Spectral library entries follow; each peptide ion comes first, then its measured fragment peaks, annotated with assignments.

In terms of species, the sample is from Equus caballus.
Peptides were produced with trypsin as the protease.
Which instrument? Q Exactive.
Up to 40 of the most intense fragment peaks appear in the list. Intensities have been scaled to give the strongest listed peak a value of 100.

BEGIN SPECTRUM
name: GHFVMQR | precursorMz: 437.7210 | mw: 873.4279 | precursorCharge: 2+
    130.087 | 10
    136.076 | 17
    138.066 | 8
    143.118 | 8
    147.113 | 7
    150.066 | 22
    158.093 | 21 <y1-NH3>
    166.061 | 66
    167.093 | 58 <a2>
    169.134 | 11
    175.119 | 100 <y1>
    178.061 | 48
    178.134 | 18
    195.088 | 94 <b2>
    197.129 | 9
    219.150 | 7
    223.156 | 19
    227.114 | 6
    234.124 | 34
    235.144 | 10
    240.134 | 7
    247.144 | 10
    251.150 | 48
    257.160 | 8
    258.145 | 16
    260.107 | 8
    273.135 | 19
    286.152 | 12 <y2-NH3>
    301.130 | 15
    342.156 | 16 <b3>
    354.214 | 18
    371.240 | 7
    417.192 | 8 <y3-NH3>
    434.218 | 9 <y3>
    458.272 | 28
    459.275 | 32
    533.287 | 26 <y4>
    621.336 | 40
    622.339 | 95
    680.355 | 55 <y5>
END SPECTRUM
Confidence: 0.98

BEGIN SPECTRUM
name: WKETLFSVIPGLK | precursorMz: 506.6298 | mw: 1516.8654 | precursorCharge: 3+
    130.065 | 5
    130.086 | 8 <y1-NH3>
    132.081 | 9
    136.076 | 5
    140.071 | 4
    147.113 | 14 <y1>
    155.082 | 34 <PG internal>
    158.060 | 4
    159.092 | 19 <W immonium>
    159.113 | 14 <y3^2>
    170.060 | 14
    185.165 | 7 <VI-CO internal>
    187.108 | 7 <SV internal>
    187.144 | 3
    203.139 | 7
    207.113 | 4 <FS-CO internal>
    213.087 | 4 <ET-H2O internal>
    213.160 | 3 <VI internal>
    217.097 | 3 <FS-H2O internal>
    231.098 | 3 <ET internal>
    235.108 | 3 <FS internal>
    240.171 | 5
    242.187 | 3 <y2-H2O>
    243.117 | 4
    260.197 | 10 <y2>
    268.166 | 22 <IPG internal>
    286.176 | 5
    298.155 | 9 <b2-NH3>
    315.182 | 4 <b2>
    316.166 | 6
    317.219 | 12 <y3>
    326.171 | 3
    396.261 | 5 <y4-H2O>
    414.271 | 100 <y4>
    472.276 | 3 <KETL internal>
    500.274 | 3
    527.355 | 19 <y5>
    626.424 | 5 <y6>
    658.358 | 5 <b5>
    713.456 | 11 <y7>
END SPECTRUM
Confidence: 0.99

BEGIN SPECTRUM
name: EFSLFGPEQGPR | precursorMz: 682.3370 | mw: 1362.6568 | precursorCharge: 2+
    130.066 | 5
    130.087 | 5
    133.061 | 7
    136.076 | 28
    147.113 | 7
    155.082 | 5 <GP internal>
    170.096 | 12
    173.129 | 18 <SL-CO internal>
    175.119 | 12 <y1>
    186.091 | 6
    187.144 | 6
    197.129 | 6
    201.124 | 12 <SL internal>
    227.103 | 15 <PE internal>
    231.113 | 21
    233.165 | 5
    243.117 | 33
    249.124 | 46 <a2>
    259.108 | 29 <b2-H2O>
    270.145 | 8
    277.119 | 18 <b2>
    288.156 | 6
    318.146 | 5
    328.129 | 23
    329.193 | 7 <y3>
    330.181 | 8
    333.159 | 7
    340.187 | 6
    346.140 | 35 <b3-H2O>
    364.150 | 11 <b3>
    413.217 | 9
    431.229 | 6
    457.252 | 19 <y4>
    459.224 | 6 <b4-H2O>
    486.292 | 13
    723.341 | 8 <y7-NH3>
    740.369 | 100 <y7>
    887.438 | 65 <y8>
    1000.523 | 13 <y9>
    1087.552 | 21 <y10>
END SPECTRUM
Confidence: 0.99